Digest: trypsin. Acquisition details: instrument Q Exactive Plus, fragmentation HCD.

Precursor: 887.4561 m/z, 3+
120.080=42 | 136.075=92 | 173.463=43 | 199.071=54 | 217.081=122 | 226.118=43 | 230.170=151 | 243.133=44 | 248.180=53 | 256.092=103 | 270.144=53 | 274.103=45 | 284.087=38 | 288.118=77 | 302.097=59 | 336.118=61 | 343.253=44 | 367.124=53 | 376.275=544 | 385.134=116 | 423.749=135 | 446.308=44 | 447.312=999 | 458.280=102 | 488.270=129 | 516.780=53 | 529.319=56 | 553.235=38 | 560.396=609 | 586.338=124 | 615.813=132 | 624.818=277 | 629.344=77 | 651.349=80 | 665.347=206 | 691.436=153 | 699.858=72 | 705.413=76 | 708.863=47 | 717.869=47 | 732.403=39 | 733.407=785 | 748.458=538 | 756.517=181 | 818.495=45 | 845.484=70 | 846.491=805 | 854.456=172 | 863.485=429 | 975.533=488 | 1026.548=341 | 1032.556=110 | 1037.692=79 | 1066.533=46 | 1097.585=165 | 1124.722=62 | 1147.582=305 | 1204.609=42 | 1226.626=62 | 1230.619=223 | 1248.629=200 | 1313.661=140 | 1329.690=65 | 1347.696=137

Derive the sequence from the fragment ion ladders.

Given a precursor m/z of 887.4561 and a charge of 3+, the neutral mass equals 2659.346 Da.

y series, reading in from the C-terminus, initial value water plus a proton (19.018):
y1 376.275: +357.257 = K(+229.16)
y2 447.312: +71.037 = A
y3 560.396: +113.084 = L/I
y4 691.436: +131.040 = M
y5 748.458: +57.022 = G
y6 863.485: +115.027 = D
y7 1026.548: +163.063 = Y
y8 1097.585: +71.037 = A
y9 1226.626: +129.041 = E
y10 1313.661: +87.035 = S
The last y ion falls 1346.69 short of MH+, which corresponds to a stretch of undetermined residues

The b series goes from the N-terminus, and its starting value is a proton (1.007):
b1 343.253: +342.246 = L/I with the terminal +229.16
b2 458.280: +115.027 = D
b3 529.319: +71.039 = A
b4 586.338: +57.019 = G
b5 733.407: +147.069 = F
b6 846.491: +113.084 = L/I
b7 975.533: +129.042 = E
b8 1032.556: +57.023 = G
b9 1147.582: +115.026 = D
b10 1248.629: +101.047 = T
b11 1347.696: +99.067 = V

The peptide comes out as (tmt)-LDAGFIEGDTVSEAYDGMIAK(tmt), calculated mass 2659.346 Da. The steps do not tell L from I, so the letters chosen there are not shown by the ladders.

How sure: almost certain
Peak labels: 120.080: immonium F | 136.075: immonium Y | 199.071: internal DT-H2O | 217.081: internal DT | 230.170: intact tag | 243.133: internal IE | 256.092: internal GDT-H2O | 274.103: internal GDT | 284.087: internal EGD-H2O | 288.118: internal SEA | 302.097: internal EGD | 336.118: internal YDG | 343.253: b1 | 376.275: y1 | 447.312: y2 | 458.280: b2 | 529.319: b3 | 560.396: y3 | 586.338: b4 | 691.436: y4 | 705.413: a5 | 733.407: b5 | 748.458: y5 | 818.495: a6 | 846.491: b6 | 863.485: y6 | 975.533: b7 | 1026.548: y7 | 1032.556: b8 | 1066.533: y18²⁺ | 1097.585: y8 | 1147.582: b9 | 1226.626: y9 | 1230.619: b10-H2O | 1248.629: b10 | 1313.661: y10 | 1329.690: b11-H2O | 1347.696: b11